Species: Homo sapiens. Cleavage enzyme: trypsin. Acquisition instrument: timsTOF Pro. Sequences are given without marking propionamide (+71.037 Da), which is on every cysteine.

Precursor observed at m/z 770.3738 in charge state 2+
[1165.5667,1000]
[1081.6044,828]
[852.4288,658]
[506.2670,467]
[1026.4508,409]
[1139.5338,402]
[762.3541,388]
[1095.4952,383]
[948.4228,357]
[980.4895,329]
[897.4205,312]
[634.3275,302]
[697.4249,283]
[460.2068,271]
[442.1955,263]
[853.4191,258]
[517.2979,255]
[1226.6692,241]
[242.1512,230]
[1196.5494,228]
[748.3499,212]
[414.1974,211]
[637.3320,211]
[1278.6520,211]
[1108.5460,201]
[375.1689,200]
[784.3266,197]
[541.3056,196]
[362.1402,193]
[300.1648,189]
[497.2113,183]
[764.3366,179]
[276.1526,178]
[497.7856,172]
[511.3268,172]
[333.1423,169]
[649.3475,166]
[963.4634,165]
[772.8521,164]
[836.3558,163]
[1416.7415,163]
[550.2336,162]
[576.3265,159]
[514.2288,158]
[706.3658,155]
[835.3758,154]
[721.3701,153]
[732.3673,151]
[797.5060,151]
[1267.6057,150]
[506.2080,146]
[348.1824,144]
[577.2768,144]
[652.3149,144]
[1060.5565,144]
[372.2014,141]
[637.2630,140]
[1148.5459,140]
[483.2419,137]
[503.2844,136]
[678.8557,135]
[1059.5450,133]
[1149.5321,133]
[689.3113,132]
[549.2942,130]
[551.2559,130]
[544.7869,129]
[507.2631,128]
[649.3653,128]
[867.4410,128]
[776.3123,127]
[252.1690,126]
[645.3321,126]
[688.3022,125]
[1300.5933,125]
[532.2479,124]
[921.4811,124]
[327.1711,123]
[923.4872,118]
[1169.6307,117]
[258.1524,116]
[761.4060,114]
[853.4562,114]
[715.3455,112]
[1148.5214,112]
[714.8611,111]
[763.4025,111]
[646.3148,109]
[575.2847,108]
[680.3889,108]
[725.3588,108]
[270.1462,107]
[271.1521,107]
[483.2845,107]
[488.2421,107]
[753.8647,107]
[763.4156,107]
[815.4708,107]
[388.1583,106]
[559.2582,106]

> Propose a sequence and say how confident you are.
SCIGQQFAQMEVK
ID confidence: firm
Other contenders: none close

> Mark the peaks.
b3+: 375.1689
y4+: 506.2670
y5+: 634.3275
b6+: 688.3022
b7+: 835.3758
y7+: 852.4288
y8-NH3+: 963.4634
y8+: 980.4895
y9+: 1108.5460
y10-NH3+: 1148.5459
y10+: 1165.5667
y11+: 1278.6520

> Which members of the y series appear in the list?
y4, y5, y7, y8, y9, y10 and y11.